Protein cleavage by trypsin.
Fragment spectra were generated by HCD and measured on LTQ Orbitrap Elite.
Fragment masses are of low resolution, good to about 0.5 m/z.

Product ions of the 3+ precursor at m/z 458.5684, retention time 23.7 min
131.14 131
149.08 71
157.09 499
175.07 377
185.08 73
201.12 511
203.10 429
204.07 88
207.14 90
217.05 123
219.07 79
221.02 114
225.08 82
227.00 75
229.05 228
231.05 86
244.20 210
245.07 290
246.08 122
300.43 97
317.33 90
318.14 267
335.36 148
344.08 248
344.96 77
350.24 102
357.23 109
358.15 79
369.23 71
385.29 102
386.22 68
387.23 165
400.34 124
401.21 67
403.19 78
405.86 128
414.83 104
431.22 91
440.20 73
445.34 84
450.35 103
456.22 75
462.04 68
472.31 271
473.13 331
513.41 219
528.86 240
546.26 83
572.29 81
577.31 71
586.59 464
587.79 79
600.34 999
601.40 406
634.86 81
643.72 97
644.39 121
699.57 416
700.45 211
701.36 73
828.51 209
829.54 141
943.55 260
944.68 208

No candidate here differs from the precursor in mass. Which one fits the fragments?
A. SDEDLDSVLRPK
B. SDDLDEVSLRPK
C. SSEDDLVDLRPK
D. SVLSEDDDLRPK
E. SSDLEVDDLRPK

Option B, SDDLDEVSLRPK.

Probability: 0.99
Fragment annotation:
175.07  a2
185.08  b2-H2O
203.10  b2
244.20  y2
318.14  b3
350.24  y6++
400.34  y3
403.19  a4
414.83  y7++
431.22  b4
472.31  y8++
513.41  y4
528.86  y9++
546.26  b5
577.31  y10-H2O++
586.59  y10++
600.34  y5
601.40  y5 iso1
634.86  y11-H2O++
643.72  y11++
699.57  y6
700.45  y6 iso1
828.51  y7
829.54  y7 iso1
943.55  y8